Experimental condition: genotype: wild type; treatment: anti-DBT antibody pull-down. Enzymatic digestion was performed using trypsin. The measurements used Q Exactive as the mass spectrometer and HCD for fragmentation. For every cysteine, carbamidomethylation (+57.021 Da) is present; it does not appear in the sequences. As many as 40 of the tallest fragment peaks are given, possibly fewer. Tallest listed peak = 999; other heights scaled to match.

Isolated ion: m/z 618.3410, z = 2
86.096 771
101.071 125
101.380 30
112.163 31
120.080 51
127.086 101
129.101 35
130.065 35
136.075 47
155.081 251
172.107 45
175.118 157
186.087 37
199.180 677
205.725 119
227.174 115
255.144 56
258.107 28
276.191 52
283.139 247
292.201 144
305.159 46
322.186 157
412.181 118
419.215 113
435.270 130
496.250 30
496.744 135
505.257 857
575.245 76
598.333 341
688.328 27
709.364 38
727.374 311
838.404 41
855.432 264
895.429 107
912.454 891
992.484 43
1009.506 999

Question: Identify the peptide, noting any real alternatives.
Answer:
1. LIPGQEYIFR: confident

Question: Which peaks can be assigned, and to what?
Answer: y(1) = 175.118; y(2) = 322.186; y(3) = 435.270; y(4) = 598.333; y(5) = 727.374; y(6) = 855.432; y(7) = 912.454; y(8) = 1009.506; y(8) 2+ = 505.257; b(2) = 227.174; y(2)-NH3 = 305.159; y(5)-H2O = 709.364; y(6)-NH3 = 838.404; y(6)-H2O 2+ = 419.215; y(7)-NH3 = 895.429; y(8)-NH3 = 992.484; y(8)-H2O 2+ = 496.250; y(8)-NH3 2+ = 496.744; a(2) = 199.180; int(PG-CO) = 127.086; int(PG) = 155.081; int(GQ) = 186.087; int(QE) = 258.107; int(PGQ) = 283.139; int(PGQE) = 412.181; int(PGQEY) = 575.245; int(PGQEYI) = 688.328; imm(L/I) = 86.096; imm(Q) = 101.071; imm(F) = 120.080; imm(Y) = 136.075

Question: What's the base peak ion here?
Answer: For m/z 1009.506, the assignment is y(8): the last 8 residues (PGQEYIFR), charge 1+.

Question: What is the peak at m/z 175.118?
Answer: The ion y(1) gives the peak at m/z 175.118; it corresponds to the last residue (R), charge 1+.